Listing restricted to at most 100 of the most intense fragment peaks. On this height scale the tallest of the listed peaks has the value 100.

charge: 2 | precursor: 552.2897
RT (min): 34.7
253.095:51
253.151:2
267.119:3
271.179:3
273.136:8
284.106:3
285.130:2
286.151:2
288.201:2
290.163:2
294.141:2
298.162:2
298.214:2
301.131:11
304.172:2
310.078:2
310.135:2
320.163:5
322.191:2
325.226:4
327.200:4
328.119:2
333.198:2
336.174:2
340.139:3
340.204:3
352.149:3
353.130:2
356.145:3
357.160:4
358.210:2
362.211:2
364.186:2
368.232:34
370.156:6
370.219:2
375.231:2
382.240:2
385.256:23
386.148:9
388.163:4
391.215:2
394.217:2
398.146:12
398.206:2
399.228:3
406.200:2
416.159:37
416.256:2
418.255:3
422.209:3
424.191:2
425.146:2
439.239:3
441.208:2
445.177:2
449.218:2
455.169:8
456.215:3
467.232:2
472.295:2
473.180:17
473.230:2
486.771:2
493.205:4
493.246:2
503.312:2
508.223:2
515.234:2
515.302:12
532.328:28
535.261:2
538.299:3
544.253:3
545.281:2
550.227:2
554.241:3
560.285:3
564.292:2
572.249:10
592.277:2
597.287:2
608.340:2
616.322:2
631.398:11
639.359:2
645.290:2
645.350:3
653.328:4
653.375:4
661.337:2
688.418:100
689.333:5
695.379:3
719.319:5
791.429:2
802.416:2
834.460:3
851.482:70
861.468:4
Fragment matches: 288.201 [y2 +LR], 385.256 [y3 +P], 532.328 [y4 +F], 631.398 [y5 +V], 688.418 [y6 +G], 851.482 [y7 +Y], 253.095 [b2 +DH], 416.159 [b3 +Y], 473.180 [b4 +G], 572.249 [b5 +V], 719.319 [b6 +F], 271.179 [y2-17], 368.232 [y3-17], 515.302 [y4-17], 834.460 [y7-17], 398.146 [b3-18], 455.169 [b4-18], 554.241 [b5-18], 388.163 [a3], 544.253 [a5], 273.136 [int HY-28], 301.131 [int HY], 320.163 [int YGV], 467.232 [int YGVF]
Best match: DHYGVFPLR, very strong
PTMs: none
Intensity explained: 70%
Backbone bonds with an ion: 6 of 8
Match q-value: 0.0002
Protein's organism: Hordeum vulgare
Observed mass: 1102.565 Da

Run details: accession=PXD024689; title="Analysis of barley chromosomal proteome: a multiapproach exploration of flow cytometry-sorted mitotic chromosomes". Sample organism: Hordeum vulgare. Experimental condition: strain: Morex. Protease used: trypsin. Analysis was carried out on maXis.